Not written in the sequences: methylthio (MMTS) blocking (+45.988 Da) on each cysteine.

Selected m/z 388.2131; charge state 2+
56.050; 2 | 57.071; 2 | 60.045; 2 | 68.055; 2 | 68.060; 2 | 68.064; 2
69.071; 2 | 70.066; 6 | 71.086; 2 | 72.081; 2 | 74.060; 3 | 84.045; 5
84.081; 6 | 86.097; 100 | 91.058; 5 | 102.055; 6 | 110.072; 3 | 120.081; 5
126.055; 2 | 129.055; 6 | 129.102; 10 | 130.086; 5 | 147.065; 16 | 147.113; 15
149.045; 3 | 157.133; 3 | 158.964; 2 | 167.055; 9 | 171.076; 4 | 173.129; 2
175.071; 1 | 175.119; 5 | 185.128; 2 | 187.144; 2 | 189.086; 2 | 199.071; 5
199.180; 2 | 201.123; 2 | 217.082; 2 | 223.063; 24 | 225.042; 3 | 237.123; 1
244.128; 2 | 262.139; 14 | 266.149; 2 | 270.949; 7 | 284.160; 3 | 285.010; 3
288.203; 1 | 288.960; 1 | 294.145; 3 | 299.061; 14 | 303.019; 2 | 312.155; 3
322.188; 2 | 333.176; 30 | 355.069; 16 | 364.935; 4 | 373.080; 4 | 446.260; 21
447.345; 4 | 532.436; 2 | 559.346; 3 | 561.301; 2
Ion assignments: 86.097 -> imm. L/I | 333.176 -> y3 | 446.260 -> y4 | 147.113 -> y1 | 262.139 -> y2 | 129.102 -> y1-H2O | 84.081 -> imm. K-NH3 | 102.055 -> a1 | 84.045 -> imm. E-H2O | 130.086 -> y1-NH3 | 199.071 -> b2-H2O | 559.346 -> y5 | 157.133 -> int LA-CO | 312.155 -> b3-H2O | 189.086 -> a2 | 244.128 -> y2-H2O | 173.129 -> int SI-CO | 201.123 -> int SI | 217.082 -> b2 | 185.128 -> int LA | 60.045 -> imm. S
Best hit: ESILADK
Conf.: 98%
Mods: none
Calculated mass: 774.4123 Da
Mass error: -0.9 ppm
Cleavages seen: 5 of 6
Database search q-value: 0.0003
Order taken from the database: E1-S2

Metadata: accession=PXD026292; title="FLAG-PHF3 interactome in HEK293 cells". The sample derives from Homo sapiens. The protease used was trypsin. Instrument and fragmentation method: Q Exactive, HCD.